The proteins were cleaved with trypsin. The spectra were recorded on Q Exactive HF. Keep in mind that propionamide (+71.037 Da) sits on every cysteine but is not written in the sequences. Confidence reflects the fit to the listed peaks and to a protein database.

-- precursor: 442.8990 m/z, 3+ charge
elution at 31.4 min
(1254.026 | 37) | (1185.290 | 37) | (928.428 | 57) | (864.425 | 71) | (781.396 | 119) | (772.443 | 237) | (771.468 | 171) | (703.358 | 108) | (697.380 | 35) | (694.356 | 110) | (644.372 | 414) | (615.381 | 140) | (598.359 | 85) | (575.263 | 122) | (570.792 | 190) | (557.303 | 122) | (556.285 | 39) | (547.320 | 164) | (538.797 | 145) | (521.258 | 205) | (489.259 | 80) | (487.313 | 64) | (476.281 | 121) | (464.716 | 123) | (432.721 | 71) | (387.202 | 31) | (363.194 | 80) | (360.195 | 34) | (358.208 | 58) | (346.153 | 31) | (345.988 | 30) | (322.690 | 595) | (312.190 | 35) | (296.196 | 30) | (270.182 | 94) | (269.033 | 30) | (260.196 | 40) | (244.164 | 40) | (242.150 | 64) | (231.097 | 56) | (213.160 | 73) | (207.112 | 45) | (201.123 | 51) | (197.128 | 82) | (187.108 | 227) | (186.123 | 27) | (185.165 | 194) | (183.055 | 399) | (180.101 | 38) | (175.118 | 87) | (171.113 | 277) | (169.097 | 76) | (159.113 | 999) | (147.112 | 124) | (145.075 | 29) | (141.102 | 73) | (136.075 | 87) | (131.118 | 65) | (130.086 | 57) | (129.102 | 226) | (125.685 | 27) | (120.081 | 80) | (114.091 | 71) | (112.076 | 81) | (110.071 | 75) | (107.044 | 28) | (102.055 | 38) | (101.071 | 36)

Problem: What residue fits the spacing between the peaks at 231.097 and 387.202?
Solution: The spacing of 156.105 matches arginine (R), whose residue mass is 156.101.

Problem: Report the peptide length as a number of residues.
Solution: 12 residues.

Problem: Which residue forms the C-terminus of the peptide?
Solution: D, aspartate.

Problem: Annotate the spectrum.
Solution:
231.10 → y2
387.20 → y3
557.30 → y5
694.36 → y6
781.40 → y7
928.43 → y8
464.72 → y8²⁺
521.26 → y9²⁺
570.79 → y10²⁺
187.11 → b2
864.43 → y8-CH4SO
432.72 → y8-CH4SO²⁺
489.26 → y9-CH4SO²⁺
538.80 → y10-CH4SO²⁺
169.10 → b2-H2O
159.11 → a2
360.20 → internal VLM(+15.99)
110.07 → imm. H

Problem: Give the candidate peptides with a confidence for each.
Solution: SVVLM(+15.99)SHLGRPD
Conf.: very high, 99%

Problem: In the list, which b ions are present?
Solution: b2.

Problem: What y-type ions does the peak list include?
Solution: y2, y3, y5, y6, y7, y8, y9 and y10.

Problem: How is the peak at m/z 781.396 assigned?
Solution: Peak m/z 781.396 -> y7: the last 7 residues (SHLGRPD), charge 1+.

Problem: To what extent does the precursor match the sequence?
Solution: The calculated m/z equals 442.8993; accordingly, the error equals -0.8 ppm.